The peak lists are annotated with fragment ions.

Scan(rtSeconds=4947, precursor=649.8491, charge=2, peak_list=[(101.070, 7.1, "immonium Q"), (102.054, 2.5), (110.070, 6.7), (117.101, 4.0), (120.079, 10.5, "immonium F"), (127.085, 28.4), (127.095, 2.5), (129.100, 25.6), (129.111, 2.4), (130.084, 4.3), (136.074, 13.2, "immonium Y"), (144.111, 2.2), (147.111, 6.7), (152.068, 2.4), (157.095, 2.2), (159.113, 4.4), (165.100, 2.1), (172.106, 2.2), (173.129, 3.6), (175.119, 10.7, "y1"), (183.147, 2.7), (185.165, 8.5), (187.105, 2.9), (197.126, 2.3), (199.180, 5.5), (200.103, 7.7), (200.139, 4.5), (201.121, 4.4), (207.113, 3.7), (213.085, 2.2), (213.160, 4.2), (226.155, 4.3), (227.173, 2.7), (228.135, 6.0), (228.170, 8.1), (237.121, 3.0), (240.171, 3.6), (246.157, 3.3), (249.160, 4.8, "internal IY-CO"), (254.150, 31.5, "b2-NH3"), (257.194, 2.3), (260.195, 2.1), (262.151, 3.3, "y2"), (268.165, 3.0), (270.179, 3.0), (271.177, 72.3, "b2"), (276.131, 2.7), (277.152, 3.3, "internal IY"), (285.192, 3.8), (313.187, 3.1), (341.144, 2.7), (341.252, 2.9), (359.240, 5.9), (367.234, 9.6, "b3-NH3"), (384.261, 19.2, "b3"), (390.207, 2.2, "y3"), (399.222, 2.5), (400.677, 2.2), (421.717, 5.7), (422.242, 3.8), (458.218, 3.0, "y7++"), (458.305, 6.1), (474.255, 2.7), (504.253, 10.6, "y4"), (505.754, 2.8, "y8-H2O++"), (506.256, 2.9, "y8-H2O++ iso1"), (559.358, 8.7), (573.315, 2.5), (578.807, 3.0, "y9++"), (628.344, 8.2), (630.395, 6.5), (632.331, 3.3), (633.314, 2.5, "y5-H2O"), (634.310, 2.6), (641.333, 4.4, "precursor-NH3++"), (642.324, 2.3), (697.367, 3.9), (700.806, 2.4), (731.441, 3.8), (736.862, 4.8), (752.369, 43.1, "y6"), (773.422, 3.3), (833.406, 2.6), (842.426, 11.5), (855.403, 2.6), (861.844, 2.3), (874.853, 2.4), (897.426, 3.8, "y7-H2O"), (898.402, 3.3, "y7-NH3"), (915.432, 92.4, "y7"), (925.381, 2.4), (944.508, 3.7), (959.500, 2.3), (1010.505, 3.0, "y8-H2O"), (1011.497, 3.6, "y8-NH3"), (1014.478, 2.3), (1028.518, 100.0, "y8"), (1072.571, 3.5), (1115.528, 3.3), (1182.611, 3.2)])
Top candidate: (+43.01)-VKIYTFNQSR
Confidence: 99%
Also possible: none close
Modifications: carbamylation on the N-terminus | Mass error: +4.4 ppm | Bond coverage: 8 of 9 | From protein: UTP--glucose-1-phosphate uridylyltransferase (UGP2, Q16851)

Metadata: Sample origin: Homo sapiens. Recorded for this sample: material: glioblastoma cell line cells. These are HCD spectra.